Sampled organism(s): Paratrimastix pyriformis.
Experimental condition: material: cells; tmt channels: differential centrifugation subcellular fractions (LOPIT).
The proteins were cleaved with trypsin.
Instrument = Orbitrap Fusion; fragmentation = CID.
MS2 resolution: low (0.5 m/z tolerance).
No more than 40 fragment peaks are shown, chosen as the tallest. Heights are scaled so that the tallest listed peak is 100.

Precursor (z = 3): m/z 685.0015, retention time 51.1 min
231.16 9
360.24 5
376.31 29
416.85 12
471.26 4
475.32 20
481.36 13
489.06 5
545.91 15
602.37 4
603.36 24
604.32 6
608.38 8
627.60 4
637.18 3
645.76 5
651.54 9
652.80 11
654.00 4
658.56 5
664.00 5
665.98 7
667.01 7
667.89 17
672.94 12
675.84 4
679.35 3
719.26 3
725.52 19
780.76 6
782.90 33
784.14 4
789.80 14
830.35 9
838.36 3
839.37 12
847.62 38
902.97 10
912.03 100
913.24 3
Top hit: TEEEDDEDEEK[TMT6plex]VK[TMT6plex] (prob. 0.99)
Modifications: a TMT 6/10/11-plex tag on K11 and a TMT 6/10/11-plex tag on K13
Elemental formula: C79[13C]8H139N17[15N]2O37
Theoretical neutral mass: 2051.9788 Da
Error: +1.9 ppm
Matched intensity: 78%
Bond coverage: 12 of 12
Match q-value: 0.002
Species: Paratrimastix pyriformis
Observed mass: 2051.983 Da
Fragment annotation:
231.16	b2
360.24	b3
376.31	y1
416.85	y3²⁺
471.26	b4-H2O
475.32	y2
481.36	y4²⁺
545.91	y5²⁺
603.36	y6²⁺
651.54	y12³⁺
667.89	y7²⁺
719.26	b6
725.52	y8²⁺
782.90	y9²⁺
789.80	b11²⁺
830.35	b7-H2O or b12-H2O²⁺
839.37	b12²⁺
847.62	y10²⁺
902.97	y11-H2O²⁺
912.03	y11²⁺